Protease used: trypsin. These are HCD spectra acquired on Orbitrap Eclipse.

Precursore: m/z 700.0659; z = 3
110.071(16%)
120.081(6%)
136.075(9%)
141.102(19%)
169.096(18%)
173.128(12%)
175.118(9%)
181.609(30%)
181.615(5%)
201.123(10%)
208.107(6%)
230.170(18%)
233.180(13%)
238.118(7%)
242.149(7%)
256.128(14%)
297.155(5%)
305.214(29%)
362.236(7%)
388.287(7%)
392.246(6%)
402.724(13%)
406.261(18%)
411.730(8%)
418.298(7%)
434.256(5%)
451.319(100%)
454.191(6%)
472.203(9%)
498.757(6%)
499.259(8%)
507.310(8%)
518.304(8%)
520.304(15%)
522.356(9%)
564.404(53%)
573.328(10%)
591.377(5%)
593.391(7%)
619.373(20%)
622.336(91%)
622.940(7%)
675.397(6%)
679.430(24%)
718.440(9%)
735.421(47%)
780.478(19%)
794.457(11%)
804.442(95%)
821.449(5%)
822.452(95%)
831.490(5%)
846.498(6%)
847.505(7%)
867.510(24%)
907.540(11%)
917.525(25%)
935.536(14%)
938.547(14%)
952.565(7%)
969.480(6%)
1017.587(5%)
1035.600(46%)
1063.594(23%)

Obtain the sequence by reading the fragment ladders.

A precursor at m/z 700.0659 with charge 3+ means a neutral mass of 2097.176 Da.

Series: y; read from: C-terminus; start: water plus a proton (19.018):
y1 451.319: +432.301 = K(+304.21)
y2 564.404: +113.085 = L/I
y3 679.430: +115.026 = D
y4 780.478: +101.048 = T
y5 867.510: +87.032 = S
y6 938.547: +71.037 = A
y7 1035.600: +97.053 = P
The last y ion falls 1062.58 short of MH+, which corresponds to a gap, not read here

Series: b; read from: N-terminus; start: a proton (1.007):
b1 406.261: +405.254 = T with the terminal +304.21
b2 507.310: +101.049 = T
b3 622.336: +115.026 = D
b4 735.421: +113.085 = L/I
b5 822.452: +87.031 = S
b6 935.536: +113.084 = L/I
b7 1063.594: +128.058 = Q

The peptide that matches is [+304.2071]-TTDLSIQPASTDLK[+304.2071], with a calculated mass of 2097.181 Da. The mass differences alone cannot distinguish L from I.

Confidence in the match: confident, 99%
Annotated peaks: 451.319 y1 | 564.404 y2 | 679.430 y3 | 780.478 y4 | 867.510 y5 | 434.256 y5(2+) | 938.547 y6 | 1035.600 y7 | 518.304 y7(2+) | 406.261 b1 | 507.310 b2 | 622.336 b3 | 735.421 b4 | 822.452 b5 | 935.536 b6 | 1063.594 b7 | 1017.587 y7-18 | 573.328 y8-18(2+) | 804.442 b5-18 | 917.525 b6-18 | 794.457 a5 | 907.540 a6 | 141.102 int(PA-28) | 169.096 int(PA) | 173.128 int(LS-28) | 201.123 int(LS) | 238.118 int(PAS-18) | 242.149 int(IQ) | 256.128 int(PAS) | 297.155 int(QPA) | 472.203 int(PASTD) | 305.214 cleaved tag